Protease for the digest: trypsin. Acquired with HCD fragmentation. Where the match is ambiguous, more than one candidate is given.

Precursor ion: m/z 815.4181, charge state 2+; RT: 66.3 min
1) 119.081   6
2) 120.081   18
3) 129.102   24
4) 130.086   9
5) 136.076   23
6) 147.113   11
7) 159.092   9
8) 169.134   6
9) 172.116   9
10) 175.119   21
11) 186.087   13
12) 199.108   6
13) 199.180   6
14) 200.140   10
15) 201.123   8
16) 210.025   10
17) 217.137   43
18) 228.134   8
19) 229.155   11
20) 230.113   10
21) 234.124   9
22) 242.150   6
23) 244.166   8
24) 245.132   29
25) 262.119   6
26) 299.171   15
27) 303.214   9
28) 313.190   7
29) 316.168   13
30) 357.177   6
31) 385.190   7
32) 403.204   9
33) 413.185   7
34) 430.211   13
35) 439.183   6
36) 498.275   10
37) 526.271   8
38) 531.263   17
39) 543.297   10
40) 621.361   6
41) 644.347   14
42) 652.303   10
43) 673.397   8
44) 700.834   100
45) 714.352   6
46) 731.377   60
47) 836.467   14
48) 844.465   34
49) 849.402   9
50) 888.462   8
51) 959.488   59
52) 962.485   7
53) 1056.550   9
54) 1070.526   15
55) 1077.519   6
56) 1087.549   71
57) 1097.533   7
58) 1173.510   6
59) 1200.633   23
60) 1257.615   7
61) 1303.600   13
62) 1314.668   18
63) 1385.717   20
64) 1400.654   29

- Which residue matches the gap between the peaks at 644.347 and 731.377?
  Delta = 87.030; match: serine (S) (residue mass 87.032).

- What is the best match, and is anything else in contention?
  - MLANLQN(+0.98)ISLQNNR (prob. 0.99)

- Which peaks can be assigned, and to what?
  y1 (175.119); internal-AN (186.087); internal-NL-CO (200.140); internal-IS (201.123); a2 (217.137); internal-NL (228.134); internal-LQ (242.150); b2 (245.132); internal-LAN (299.171); b3 (316.168); internal-LQN(+0.98) (357.177); y3 (403.204); b4-NH3 (413.185); b4 (430.211); b5-NH3 (526.271); y4 (531.263); b5 (543.297); y5 (644.347); y6-NH3 (714.352); y6 (731.377); y7 (844.465); y8 (959.488); y9-NH3 (1070.526); y9 (1087.549); y10 (1200.633); y11 (1314.668); y12 (1385.717)

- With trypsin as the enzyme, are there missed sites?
  None present.

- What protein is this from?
  Leucine-rich repeat-containing protein 15 (LRRC15, Q8TF66), residues 363 to 376.

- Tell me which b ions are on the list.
  b2, b3, b4 and b5.